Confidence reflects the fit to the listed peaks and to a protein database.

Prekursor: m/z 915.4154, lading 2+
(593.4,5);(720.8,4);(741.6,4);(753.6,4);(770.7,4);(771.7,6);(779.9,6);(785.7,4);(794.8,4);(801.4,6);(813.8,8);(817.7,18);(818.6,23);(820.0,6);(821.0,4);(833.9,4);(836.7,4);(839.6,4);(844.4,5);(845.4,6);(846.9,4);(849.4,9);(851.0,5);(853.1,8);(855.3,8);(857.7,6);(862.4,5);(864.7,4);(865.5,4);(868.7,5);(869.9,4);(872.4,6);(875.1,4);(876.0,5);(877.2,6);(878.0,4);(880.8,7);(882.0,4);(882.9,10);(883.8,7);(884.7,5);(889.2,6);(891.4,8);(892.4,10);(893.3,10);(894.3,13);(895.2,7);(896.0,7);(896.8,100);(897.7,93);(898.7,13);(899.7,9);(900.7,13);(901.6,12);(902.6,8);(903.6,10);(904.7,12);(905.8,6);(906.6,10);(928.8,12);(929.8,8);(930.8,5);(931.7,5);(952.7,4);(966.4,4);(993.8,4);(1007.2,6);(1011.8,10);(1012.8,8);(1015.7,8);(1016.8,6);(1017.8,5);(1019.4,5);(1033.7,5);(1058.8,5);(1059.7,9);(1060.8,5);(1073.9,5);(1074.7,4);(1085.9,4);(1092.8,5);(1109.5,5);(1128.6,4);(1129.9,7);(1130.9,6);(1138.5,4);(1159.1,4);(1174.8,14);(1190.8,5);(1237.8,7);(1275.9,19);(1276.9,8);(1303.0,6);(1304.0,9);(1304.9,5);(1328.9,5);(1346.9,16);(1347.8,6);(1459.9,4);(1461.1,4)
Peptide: GNAQLATDYGFVDSDEK (prob. 0.90)
Modified residues: none
Chemical formula: C78H116N20O31
Theoretical neutral mass: 1828.8115 Da
Cleavages seen: 8 of 16
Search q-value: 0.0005
Peaks accounted for: 593.4 is y5, 753.6 is b8-H2O, 771.7 is b8, 839.6 is y7, 896.8 is y8, 906.6 is prec-H2O 2+, 1059.7 is y9, 1060.8 is y9 isotope, 1174.8 is y10, 1237.8 is b12, 1275.9 is y11, 1276.9 is y11 isotope, 1328.9 is y12-H2O, 1346.9 is y12, 1347.8 is y12 isotope, 1459.9 is y13, 1461.1 is y13 isotope

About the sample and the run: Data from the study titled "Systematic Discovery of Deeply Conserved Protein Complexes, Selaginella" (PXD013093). Taxonomy: Selaginella moellendorffii. Experimental condition: run type: fraction series; material: green tissue; extract: native protein extract, size exclusion chromatography; fraction: SEC fraction 23. Enzyme: trypsin. Recorded on Orbitrap Fusion Lumos. MS2 resolution: low (0.5 m/z tolerance).